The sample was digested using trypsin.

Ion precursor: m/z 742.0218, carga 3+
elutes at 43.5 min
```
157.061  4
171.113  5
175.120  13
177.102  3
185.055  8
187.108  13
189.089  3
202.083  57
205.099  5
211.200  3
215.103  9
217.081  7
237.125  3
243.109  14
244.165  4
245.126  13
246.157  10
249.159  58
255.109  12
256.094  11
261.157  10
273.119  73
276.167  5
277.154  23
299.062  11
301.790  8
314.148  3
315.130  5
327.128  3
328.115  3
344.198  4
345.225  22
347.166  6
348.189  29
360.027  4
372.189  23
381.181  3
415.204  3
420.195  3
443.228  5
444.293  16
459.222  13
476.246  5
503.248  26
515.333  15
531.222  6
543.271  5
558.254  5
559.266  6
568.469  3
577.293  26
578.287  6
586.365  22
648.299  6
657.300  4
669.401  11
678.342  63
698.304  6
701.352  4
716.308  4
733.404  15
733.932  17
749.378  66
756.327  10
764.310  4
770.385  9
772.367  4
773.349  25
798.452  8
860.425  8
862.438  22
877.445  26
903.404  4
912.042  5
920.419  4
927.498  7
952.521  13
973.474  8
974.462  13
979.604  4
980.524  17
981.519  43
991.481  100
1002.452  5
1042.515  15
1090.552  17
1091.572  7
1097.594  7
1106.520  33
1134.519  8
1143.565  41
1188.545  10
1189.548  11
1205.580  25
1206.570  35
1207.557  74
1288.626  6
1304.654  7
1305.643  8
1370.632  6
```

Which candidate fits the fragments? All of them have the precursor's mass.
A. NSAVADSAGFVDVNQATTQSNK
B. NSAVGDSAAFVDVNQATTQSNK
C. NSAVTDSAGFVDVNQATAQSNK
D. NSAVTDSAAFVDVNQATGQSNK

NSAVADSAGFVDVNQATTQSNK, labeled A.

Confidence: very high
Peak assignments:
- 171.11: AV internal
- 177.10: GF-CO internal
- 185.06: b2-NH3
- 187.11: VD-CO internal
- 202.08: b2
- 205.10: GF internal
- 215.10: VD internal
- 243.11: NQ internal
- 245.13: a3
- 255.11: b3-H2O
- 256.09: b3-NH3
- 261.16: y2
- 273.12: b3
- 314.15: NQA internal
- 348.19: y3
- 372.19: b4
- 443.23: b5
- 459.22: y4-NH3
- 476.25: y4
- 558.25: b6
- 577.29: y5
- 678.34: y6
- 698.30: b8-H2O
- 716.31: b8
- 749.38: y7
- 756.33: b9-NH3
- 773.35: b9
- 860.43: y8-NH3
- 877.45: y8
- 920.42: b10
- 973.47: y9-H2O
- 974.46: y9-NH3
- 991.48: y9
- 1002.45: b11-NH3
- 1090.55: y10
- 1134.52: b12
- 1188.55: y11-NH3
- 1189.55: y11-NH3 isotope
- 1205.58: y11
- 1304.65: y12
Probably co-isolated: IYTDEEM[Oxidation]AAVVAR, 2+, precursor 742.36. Ions: y1 175.12, y2 246.16, b2 277.15, y3 345.23, y4 444.29, y5 515.33, y6 586.37, y7 733.40, y10 1106.52, y12 1370.63